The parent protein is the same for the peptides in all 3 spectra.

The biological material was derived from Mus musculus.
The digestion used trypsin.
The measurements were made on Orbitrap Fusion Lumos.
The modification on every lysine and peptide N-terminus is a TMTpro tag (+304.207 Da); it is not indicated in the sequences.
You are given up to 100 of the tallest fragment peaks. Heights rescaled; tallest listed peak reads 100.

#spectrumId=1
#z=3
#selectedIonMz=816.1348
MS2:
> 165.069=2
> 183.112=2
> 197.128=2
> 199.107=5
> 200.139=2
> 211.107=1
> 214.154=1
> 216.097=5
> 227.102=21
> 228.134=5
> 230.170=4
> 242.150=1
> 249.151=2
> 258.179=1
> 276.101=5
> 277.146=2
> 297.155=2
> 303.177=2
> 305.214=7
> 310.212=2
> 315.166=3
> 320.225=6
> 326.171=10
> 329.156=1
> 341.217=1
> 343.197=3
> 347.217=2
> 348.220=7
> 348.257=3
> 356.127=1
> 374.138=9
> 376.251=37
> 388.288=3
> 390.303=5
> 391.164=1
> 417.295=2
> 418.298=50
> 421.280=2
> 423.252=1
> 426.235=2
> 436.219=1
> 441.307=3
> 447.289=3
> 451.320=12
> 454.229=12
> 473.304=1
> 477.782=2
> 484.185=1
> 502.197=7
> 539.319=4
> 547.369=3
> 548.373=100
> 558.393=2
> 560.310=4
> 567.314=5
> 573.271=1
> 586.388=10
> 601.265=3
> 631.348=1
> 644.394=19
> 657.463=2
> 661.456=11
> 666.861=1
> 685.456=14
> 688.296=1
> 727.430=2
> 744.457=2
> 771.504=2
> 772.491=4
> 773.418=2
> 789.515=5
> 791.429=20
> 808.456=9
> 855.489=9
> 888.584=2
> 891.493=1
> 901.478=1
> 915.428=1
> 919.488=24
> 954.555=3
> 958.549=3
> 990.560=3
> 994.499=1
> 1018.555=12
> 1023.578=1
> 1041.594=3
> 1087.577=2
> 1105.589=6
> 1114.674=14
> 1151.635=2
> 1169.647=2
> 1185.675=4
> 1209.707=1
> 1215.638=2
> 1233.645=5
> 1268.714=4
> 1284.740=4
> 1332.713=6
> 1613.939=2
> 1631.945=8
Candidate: LPEM[+15.9949]QVSQVPEVQLPK [99%]
Explained peaks:
mz,ion
197.13,internal-VP
199.11,internal-PE-CO
200.14,internal-QV-CO
214.15,internal-QL-CO
216.10,internal-SQ
227.10,internal-PE
228.13,internal-QV
242.15,internal-QL
276.10,internal-M[+15.9949]Q
297.16,internal-QVS-H2O
305.21,intact tag
315.17,internal-QVS
326.17,internal-VPE
341.22,internal-VQL
356.13,internal-PEM[+15.9949]-H2O
374.14,internal-PEM[+15.9949]
390.30,a(1)
418.30,b(1)
451.32,y(1)
454.23,internal-QVPE
502.20,internal-PEM[+15.9949]Q
548.37,y(2)
567.31,internal-PEVQL
601.27,internal-PEM[+15.9949]QV
644.39,b(3)
661.46,y(3)
688.30,internal-PEM[+15.9949]QVS
727.43,b(4)-CH4SO
771.50,y(4)-H2O
772.49,y(4)-NH3
773.42,b(4)-H2O
789.52,y(4)
791.43,b(4)
855.49,b(5)-CH4SO
888.58,y(5)
891.49,a(5)
901.48,b(5)-H2O
919.49,b(5)
954.56,b(6)-CH4SO
990.56,a(6)
1018.56,b(6)
1041.59,b(7)-CH4SO
1087.58,b(7)-H2O
1105.59,b(7)
1114.67,y(7)
1169.65,b(8)-CH4SO
1215.64,b(8)-H2O
1233.65,b(8)
1268.71,b(9)-CH4SO
1332.71,b(9)

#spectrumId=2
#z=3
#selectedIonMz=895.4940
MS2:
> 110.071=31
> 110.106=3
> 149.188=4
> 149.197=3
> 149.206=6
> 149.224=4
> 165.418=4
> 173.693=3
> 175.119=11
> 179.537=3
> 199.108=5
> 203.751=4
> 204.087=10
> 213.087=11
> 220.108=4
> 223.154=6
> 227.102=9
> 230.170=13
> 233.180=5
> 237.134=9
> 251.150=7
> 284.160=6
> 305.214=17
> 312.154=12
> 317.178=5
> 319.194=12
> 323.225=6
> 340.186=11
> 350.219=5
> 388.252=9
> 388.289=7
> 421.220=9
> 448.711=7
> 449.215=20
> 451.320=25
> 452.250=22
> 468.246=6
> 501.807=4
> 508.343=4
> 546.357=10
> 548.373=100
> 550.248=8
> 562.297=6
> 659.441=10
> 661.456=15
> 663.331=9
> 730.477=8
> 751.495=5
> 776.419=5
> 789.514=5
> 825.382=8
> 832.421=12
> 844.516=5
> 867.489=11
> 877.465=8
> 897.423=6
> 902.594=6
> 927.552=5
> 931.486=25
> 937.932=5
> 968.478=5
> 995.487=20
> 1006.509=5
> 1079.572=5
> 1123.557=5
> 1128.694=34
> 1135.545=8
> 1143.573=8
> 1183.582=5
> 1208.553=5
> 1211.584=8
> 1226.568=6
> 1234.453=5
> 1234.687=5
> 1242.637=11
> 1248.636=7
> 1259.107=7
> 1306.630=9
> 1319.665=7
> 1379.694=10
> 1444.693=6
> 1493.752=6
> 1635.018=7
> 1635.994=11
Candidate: M[+15.9949]PEM[+15.9949]AVPDVHLPELQLPK [99%]
Explained peaks:
mz,ion
110.07,immonium H
305.21,intact tag
312.15,internal-VPD
340.19,internal-LPE
350.22,internal-VHL
449.22,internal-PDVH
451.32,y(1)
452.25,b(1)
468.25,internal-PELQ
548.37,y(2)
562.30,internal-PDVHL
661.46,y(3)
789.51,y(4)
825.38,b(4)
832.42,b(5)-CH4SO
902.59,y(5)
931.49,b(6)-CH4SO
995.49,b(6)
1128.69,y(7)
1143.57,b(8)-CH4SO
1242.64,b(9)-CH4SO
1306.63,b(9)
1379.69,b(10)-CH4SO

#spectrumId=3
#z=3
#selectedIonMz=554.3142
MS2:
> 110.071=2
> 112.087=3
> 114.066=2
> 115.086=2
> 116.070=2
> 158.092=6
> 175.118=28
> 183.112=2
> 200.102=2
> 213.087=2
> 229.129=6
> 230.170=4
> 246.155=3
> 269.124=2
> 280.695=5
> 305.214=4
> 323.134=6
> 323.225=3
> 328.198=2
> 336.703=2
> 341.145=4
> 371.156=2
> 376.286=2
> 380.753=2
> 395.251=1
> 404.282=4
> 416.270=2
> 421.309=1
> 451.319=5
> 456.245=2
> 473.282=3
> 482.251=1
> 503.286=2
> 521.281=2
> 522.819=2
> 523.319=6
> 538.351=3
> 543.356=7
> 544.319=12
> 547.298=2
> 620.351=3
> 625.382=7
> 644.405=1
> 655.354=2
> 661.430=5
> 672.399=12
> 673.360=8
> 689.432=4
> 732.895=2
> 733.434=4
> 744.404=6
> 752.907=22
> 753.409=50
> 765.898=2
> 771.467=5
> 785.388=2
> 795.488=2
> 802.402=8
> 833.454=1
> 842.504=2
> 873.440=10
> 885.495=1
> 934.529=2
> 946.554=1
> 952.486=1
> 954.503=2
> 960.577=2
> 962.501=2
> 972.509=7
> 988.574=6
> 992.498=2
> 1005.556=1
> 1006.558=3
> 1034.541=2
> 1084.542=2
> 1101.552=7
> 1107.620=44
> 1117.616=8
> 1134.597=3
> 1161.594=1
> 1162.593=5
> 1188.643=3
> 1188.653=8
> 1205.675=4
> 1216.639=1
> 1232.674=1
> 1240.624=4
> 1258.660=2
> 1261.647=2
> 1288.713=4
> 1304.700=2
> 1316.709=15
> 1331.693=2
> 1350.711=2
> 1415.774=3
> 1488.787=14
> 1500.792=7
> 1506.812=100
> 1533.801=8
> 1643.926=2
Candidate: VREVAEEAQVAR [99%]
Explained peaks:
mz,ion
112.09,immonium R-NH3
158.09,y(1)-NH3
175.12,y(1)
229.13,y(2)-NH3
246.16,y(2)
280.70,b(2)++
305.21,intact tag
328.20,y(3)-NH3
336.70,b(3)-NH3++
376.29,a(1)
404.28,b(1)
473.28,y(4)
543.36,b(2)-NH3
544.32,y(5)
655.35,y(6)-H2O
661.43,a(3)
672.40,b(3)-NH3
673.36,y(6)
689.43,b(3)
771.47,b(4)-NH3
802.40,y(7)
842.50,b(5)-NH3
873.44,y(8)
954.50,y(9)-H2O
960.58,a(6)
972.51,y(9)
988.57,b(6)
1101.55,y(10)
1117.62,b(7)
1188.65,b(8)
1240.62,y(11)-NH3
1288.71,a(9)
1316.71,b(9)
1415.77,b(10)

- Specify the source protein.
  Periaxin (Prx, O55103).

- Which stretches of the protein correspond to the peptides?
  VREVAEEAQVAR (195-206), MPEMAVPDVHLPELQLPK (596-613), LPEMQVSQVPEVQLPK (707-722).

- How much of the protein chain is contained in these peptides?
  The peptides cover 46 of the 1391 residues, i.e. 3%.